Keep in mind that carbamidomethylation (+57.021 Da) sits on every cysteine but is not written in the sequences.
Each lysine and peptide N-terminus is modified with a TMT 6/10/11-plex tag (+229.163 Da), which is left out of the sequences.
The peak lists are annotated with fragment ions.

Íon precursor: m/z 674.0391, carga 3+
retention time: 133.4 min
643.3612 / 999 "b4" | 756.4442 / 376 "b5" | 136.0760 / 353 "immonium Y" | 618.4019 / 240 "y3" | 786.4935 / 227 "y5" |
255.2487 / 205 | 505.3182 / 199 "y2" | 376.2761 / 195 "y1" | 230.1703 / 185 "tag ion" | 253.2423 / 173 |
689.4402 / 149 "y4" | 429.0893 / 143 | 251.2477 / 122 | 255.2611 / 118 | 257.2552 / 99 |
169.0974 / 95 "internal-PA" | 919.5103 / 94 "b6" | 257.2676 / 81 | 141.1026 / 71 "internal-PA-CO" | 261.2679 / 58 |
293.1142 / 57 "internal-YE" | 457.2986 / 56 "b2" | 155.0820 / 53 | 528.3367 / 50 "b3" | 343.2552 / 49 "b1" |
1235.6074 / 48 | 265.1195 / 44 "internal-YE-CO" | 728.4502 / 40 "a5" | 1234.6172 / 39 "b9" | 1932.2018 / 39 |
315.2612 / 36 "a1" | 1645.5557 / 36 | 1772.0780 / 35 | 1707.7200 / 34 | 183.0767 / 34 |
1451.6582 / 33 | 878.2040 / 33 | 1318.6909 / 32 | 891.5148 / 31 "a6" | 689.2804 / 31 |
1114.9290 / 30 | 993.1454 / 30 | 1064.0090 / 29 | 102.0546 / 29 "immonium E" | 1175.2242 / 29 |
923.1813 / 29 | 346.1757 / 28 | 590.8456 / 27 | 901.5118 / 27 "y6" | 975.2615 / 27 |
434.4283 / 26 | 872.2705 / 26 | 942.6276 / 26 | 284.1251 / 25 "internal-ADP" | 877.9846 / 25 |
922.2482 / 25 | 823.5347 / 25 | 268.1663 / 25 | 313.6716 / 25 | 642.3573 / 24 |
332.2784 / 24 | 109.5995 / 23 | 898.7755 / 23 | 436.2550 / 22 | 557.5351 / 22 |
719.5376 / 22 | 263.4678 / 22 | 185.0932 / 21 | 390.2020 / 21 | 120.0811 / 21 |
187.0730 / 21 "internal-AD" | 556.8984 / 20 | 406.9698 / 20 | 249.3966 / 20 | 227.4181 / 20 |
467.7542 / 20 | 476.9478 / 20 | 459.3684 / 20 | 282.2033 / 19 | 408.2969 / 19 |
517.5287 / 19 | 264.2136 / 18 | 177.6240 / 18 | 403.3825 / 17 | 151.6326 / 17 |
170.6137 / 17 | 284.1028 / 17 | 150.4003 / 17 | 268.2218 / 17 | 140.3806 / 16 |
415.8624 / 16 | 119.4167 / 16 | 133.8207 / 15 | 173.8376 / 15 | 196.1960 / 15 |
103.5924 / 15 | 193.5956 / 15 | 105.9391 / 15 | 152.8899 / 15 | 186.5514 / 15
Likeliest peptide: LNADIYEADPALEK
Confidence: very high, 99%
Other possibilities: -
PTMs: only the fixed ones
Mass error: +1.2 ppm
Share of listed intensity explained: 59%
Backbone bonds with an ion: 12 of 13
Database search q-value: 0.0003
Protein: Acireductone dioxygenase (ADI1, A0A3Q2DVN2)
Neutral mass: 2019.095 Da
Order not shown by the fragments: E7-A8

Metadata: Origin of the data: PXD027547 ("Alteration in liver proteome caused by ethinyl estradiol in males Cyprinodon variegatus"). Sample from Cyprinodon variegatus. The sample: run type: fraction series; material: liver; sex: male; TMT mix: 5 ethinyl estradiol 100 ng/L pools and 5 solvent control (DMSO) pools; time: 7 days exposure. The digest was prepared with trypsin. Data were collected on LTQ Orbitrap Elite.